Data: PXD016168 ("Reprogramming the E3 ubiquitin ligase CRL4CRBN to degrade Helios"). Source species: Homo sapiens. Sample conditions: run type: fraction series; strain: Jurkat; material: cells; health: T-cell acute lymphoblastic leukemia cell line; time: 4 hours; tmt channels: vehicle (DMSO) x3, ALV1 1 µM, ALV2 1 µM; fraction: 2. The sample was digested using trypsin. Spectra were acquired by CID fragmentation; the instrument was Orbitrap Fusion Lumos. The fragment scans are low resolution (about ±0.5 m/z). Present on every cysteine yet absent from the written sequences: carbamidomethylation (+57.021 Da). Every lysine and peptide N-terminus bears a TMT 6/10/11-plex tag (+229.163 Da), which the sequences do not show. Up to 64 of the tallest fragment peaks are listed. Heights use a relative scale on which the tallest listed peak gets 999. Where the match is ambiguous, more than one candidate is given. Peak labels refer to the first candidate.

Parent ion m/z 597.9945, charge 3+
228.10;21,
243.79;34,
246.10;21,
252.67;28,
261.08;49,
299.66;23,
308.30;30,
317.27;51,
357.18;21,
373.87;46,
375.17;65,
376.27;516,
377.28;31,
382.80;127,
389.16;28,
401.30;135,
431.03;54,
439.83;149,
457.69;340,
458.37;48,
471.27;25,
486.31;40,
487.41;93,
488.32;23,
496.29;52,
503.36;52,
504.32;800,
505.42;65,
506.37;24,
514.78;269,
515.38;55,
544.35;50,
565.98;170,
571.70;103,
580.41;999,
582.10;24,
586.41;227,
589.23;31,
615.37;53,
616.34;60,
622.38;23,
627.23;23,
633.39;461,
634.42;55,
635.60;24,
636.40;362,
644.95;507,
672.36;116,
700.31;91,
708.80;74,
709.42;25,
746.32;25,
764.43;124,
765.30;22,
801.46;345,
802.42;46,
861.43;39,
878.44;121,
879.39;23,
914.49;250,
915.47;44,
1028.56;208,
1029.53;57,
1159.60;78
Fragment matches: y1 = 376.27 | y2 = 504.32 | y2(2+) = 252.67 | y3 = 633.39 | y3(2+) = 317.27 | y4 = 764.43 | y4(2+) = 382.80 | y5 = 878.44 | y5(2+) = 439.83 | y6(2+) = 496.29 | b3 = 544.35 | b4 = 672.36 | b5 = 801.46 | b5(2+) = 401.30 | b6 = 914.49 | b6(2+) = 457.69 | b7 = 1028.56 | b7(2+) = 514.78 | b8 = 1159.60 | b8(2+) = 580.41 | b9(2+) = 644.95 | y2-H2O = 486.31 | y3-H2O = 615.37 | y5-NH3 = 861.43 | y6-H2O(2+) or y2-NH3 = 487.41 | b8-H2O(2+) or b8-NH3(2+) = 571.70 | b10-H2O(2+) or b10-NH3(2+) = 700.31 | y1+i = 377.28 | y2+i = 505.42 | y3+i = 634.42 | y4+i = 765.30 | b5+i = 802.42 | y5+i = 879.39 | b6+i = 915.47 | b7+i = 1029.53
Leading candidate: NISQELNMEQK (very high, 99%)
Modifications: only the fixed ones | Calculated monoisotopic mass: 1790.9602 Da | Mass error: +0.8 ppm | Share of listed intensity explained: 79% | Cleavages seen: 8 of 10 | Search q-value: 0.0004 | Protein: PHD finger protein 14 (PHF14, O94880)